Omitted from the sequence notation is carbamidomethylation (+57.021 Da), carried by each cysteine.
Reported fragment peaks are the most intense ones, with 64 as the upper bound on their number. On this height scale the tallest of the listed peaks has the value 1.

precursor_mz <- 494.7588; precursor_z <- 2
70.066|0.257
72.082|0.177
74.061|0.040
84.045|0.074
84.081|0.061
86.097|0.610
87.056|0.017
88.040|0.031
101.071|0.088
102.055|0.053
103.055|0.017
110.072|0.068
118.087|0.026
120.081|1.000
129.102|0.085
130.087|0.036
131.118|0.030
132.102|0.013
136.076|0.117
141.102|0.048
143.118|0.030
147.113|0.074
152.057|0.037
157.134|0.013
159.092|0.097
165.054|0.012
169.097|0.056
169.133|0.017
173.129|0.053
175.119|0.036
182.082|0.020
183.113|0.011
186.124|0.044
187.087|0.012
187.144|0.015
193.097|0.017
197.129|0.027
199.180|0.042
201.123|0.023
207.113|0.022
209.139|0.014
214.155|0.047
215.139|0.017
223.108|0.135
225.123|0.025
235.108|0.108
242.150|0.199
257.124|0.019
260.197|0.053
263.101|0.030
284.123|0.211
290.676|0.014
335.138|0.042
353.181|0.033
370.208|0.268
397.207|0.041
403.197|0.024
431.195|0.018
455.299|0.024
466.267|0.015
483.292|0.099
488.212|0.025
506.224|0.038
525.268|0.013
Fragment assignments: y2 = 223.108; y5 = 506.224; b2 = 242.150; b3 = 370.208; b4 = 483.292; y5-18 = 488.212; b2-17 = 225.123; b3-17 = 353.181; b4-17 = 466.267; a2 = 214.155; a4 = 455.299; int PA-28 = 141.102; int PA = 169.097; int DF-28 = 235.108; int QQ = 257.124; int DF = 263.101; int PAD = 284.123; int LPAD = 397.207; int PADF = 431.195; Imm-P = 70.066; Imm-Q-17 = 84.045; Imm-L/I = 86.097; Imm-D = 88.040; Imm-Q = 101.071; Imm-F = 120.081
Best candidate: LQQLPADFG (0.90)
Precursor mass error: +0.5 ppm; Bond coverage: 4 of 8; Residues whose order the peaks leave open: L1-Q2, P5-D7, F8-G9

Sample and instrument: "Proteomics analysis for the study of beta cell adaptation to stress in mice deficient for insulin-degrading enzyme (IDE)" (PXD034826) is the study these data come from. The sample was taken from Mus musculus. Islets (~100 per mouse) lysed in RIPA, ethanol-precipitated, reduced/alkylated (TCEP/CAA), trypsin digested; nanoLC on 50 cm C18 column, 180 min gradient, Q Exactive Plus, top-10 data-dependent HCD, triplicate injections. Sample conditions: strain: NOD; material: pancreatic islets. Proteins were subjected to digestion with trypsin. Note that fragments of known charge are reported as if singly charged.